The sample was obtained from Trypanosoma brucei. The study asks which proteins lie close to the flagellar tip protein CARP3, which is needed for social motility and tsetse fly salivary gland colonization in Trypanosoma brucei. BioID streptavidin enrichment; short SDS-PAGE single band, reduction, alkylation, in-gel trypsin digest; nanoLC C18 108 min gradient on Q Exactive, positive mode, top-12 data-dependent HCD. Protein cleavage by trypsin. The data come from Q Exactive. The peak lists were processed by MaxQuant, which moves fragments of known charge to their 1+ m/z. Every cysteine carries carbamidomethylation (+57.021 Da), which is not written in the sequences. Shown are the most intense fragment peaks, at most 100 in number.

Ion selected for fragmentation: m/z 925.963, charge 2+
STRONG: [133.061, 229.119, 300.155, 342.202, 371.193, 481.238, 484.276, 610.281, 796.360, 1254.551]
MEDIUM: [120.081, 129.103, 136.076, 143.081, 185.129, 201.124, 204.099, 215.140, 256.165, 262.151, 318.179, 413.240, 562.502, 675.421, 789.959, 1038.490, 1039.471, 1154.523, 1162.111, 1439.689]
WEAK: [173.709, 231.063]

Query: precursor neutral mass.
1849.911 Da, from (m/z − 1.00728) × 2.

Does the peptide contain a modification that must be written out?
No modification to report.

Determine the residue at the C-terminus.
That is lysine (K).

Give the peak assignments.
318.179: y3, 481.238: y4, 610.281: y5, 796.360: y6, 1038.490: y8, 1254.551: y10, 229.119: b2, 342.202: b3, 413.240: b4, 484.276: b5, 129.103: y1-H2O, 201.124: a2, 143.081: int(AA), 185.129: int(IA), 215.140: int(LT), 256.165: int(IAA), 300.155: int(DIA), 371.193: int(DIAA), 136.076: Imm-Y

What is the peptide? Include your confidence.
IDIAALTDELWEYGNK, probability 0.99

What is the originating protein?
RESC1/2 CYTH-like domain-containing protein (28H13.250, Q586X1), residues 454 to 469.

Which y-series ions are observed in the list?
y3, y4, y5, y6, y8 and y10.

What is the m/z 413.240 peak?
mz=413.240; ion=b4; description=the first 4 residues (IDIA), charge 1+

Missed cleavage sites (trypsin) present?
Missed sites: 0.